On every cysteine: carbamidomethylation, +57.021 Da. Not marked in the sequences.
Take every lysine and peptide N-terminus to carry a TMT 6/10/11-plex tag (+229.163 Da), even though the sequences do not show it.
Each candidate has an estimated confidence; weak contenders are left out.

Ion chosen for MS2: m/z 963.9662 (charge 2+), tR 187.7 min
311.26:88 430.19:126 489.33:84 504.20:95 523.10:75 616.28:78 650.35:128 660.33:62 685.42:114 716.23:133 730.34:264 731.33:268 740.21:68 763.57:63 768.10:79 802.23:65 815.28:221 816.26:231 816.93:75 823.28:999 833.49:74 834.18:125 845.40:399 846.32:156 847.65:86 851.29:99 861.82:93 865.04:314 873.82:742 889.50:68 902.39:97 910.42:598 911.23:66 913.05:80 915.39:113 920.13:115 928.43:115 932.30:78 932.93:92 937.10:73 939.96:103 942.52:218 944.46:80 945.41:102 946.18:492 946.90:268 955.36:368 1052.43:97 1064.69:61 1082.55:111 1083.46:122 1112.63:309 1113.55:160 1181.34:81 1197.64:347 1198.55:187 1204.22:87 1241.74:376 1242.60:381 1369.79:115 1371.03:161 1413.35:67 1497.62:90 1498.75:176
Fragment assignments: {"b6": 845.40, "b10": 1241.74, "precursor-H2O^2": 955.36, "y11": 1197.64, "b9": 1112.63, "b5": 730.34, "y7": 815.28, "y11 M+1": 1198.55, "b9 M+1": 1113.55, "b6 M+1": 846.32, "y3": 430.19, "y8": 928.43, "b12": 1369.79, "y10": 1082.55, "b7": 902.39, "b13": 1497.62, "y10-H2O": 1064.69}
Candidate peptides: {"TNDAVDGPIEGAQFTY": "very high, 99%"}
Molecular formula: C82[13C]4H128N19[15N]O30
Error: -1.6 ppm
Share of listed intensity explained: 31%
Bonds covered: 8 of 15
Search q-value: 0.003
Specificity: one end was not made by the enzyme

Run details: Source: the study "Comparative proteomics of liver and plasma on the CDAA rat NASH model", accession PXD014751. Biological source: Rattus norvegicus. Sample details: strain: Han Wistar (RjHan:WI); time: 12 weeks on diet; diet: CDAA and CSAA animals mixed in one TMT plex. Protein cleavage by trypsin. The measurements used Orbitrap Fusion Lumos as the mass spectrometer and CID for fragmentation. Fragment m/z values are accurate only to about 0.5.